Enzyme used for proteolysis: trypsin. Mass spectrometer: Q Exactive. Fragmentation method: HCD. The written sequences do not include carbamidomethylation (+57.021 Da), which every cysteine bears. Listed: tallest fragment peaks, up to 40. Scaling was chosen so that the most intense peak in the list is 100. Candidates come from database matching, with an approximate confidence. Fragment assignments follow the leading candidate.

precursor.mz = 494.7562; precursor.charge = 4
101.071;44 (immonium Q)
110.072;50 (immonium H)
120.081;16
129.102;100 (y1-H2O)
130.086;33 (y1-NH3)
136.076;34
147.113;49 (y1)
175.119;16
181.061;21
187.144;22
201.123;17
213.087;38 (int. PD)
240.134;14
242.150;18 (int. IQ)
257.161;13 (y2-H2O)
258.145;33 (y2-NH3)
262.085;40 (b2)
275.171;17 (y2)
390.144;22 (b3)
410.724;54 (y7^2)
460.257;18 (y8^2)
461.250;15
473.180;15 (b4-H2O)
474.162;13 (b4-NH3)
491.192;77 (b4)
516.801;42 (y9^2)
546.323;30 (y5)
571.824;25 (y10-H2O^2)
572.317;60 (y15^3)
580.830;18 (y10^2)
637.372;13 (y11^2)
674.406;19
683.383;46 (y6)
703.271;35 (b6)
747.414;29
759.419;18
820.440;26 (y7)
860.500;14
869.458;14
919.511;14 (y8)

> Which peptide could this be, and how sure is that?
NM[Oxidation]QTPDIQLVHHSAIQK (99%)

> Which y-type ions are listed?
y1, y2, y5, y6, y7, y8, y9, y10, y11 and y15.

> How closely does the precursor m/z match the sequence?
Using the theoretical m/z of 494.7559, one obtains an error of +0.6 ppm.

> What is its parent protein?
Epsilon-sarcoglycan (SGCE, O43556), residues 350 to 366.

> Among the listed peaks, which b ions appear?
b2, b3, b4 and b6.